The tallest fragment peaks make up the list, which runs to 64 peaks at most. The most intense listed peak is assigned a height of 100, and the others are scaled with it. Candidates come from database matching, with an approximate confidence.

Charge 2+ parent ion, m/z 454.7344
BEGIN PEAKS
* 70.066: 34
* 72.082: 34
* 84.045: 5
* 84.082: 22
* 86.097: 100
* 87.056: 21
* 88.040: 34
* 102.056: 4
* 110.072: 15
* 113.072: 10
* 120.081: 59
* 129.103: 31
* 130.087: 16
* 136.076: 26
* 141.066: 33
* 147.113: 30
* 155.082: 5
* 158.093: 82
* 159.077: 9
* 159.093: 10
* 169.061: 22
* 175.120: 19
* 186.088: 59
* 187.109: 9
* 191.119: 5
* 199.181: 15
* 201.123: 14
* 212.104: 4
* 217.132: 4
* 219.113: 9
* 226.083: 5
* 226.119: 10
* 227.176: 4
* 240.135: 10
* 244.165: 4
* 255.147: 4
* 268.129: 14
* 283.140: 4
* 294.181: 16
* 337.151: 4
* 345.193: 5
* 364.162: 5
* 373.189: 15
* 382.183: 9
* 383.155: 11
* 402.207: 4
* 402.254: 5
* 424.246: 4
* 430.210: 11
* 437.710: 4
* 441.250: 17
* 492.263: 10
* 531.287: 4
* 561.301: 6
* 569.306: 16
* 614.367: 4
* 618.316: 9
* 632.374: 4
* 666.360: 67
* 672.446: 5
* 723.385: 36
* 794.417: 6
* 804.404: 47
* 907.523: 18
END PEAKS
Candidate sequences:
* NAGPGAFFK | 99%
Mods: none
Formula: C43H61N11O11
Calculated mass: 907.4552 Da
Precursor error: -1.0 ppm
Matched intensity: 52%
Taxon: Sordaria macrospora
Neutral mass: 907.454 Da
Order not fixed by the main ion series: G5-A6
Fragment annotation:
147.11 y1
294.18 y2
441.25 y3
569.31 y5
666.36 y6
723.39 y7
794.42 y8
186.09 b2
129.10 y1-H2O
130.09 y1-NH3
169.06 b2-NH3
226.08 b3-NH3
87.06 a1
158.09 a2
155.08 internal GP
191.12 internal AF-CO
212.10 internal GPG
219.11 internal AF
226.12 internal AGP
283.14 internal AGPG
373.19 internal PGAF
70.07 Imm-P
84.08 Imm-K-NH3
120.08 Imm-F

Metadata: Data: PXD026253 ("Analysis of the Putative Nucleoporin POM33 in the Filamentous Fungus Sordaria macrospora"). The origin of the sample is Sordaria macrospora. Sample details: material: mycelium; medium: biomalt maize medium (BMM), liquid; time: 3 days growth; extract: anti-TagRFP-T pulldown, in-gel tryptic digest. Proteins were digested with trypsin. Spectra were acquired on Q Exactive HF. The peak lists were processed by MaxQuant, which moves fragments of known charge to their 1+ m/z.